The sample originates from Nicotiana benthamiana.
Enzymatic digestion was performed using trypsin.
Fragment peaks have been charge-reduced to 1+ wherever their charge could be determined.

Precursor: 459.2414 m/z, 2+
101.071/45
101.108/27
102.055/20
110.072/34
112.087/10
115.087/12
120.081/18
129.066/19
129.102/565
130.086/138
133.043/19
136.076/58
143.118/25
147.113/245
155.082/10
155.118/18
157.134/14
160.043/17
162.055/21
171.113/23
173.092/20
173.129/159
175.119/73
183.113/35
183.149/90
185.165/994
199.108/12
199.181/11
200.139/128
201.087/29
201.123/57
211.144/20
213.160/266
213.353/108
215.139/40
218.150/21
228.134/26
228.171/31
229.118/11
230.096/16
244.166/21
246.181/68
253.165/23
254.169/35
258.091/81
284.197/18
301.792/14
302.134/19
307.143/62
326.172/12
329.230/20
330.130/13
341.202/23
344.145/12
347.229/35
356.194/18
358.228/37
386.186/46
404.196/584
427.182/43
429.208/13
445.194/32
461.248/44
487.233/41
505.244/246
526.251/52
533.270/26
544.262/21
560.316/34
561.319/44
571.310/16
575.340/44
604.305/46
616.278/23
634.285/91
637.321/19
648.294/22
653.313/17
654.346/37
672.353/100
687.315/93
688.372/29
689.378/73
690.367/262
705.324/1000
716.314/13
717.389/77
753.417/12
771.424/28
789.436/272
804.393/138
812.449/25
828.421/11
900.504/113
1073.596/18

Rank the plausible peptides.
LVAETPC[Carbamidomethyl]K
Probability: 99%
Alternatives: none

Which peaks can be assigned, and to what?
101.108 (immonium K); 102.055 (immonium E); 129.102 (y(1)-H2O); 130.086 (y(1)-NH3); 133.043 (immonium C(cam)); 143.118 (VA-CO internal); 147.113 (y(1)); 171.113 (VA internal); 173.092 (AE-CO internal); 185.165 (a(2)); 199.108 (TP internal); 201.087 (AE internal); 213.160 (b(2)); 230.096 (PC[Carbamidomethyl]-CO internal); 258.091 (PC[Carbamidomethyl] internal); 284.197 (b(3)); 302.134 (AET internal); 307.143 (y(2)); 386.186 (y(3)-H2O); 404.196 (y(3)); 487.233 (y(4)-H2O); 505.244 (y(4)); 616.278 (y(5)-H2O); 634.285 (y(5)); 687.315 (y(6)-H2O); 705.324 (y(6)); 804.393 (y(7))

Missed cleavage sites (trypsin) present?
Missed cleavages: none.

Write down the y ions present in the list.
y1, y2, y3, y4, y5, y6 and y7.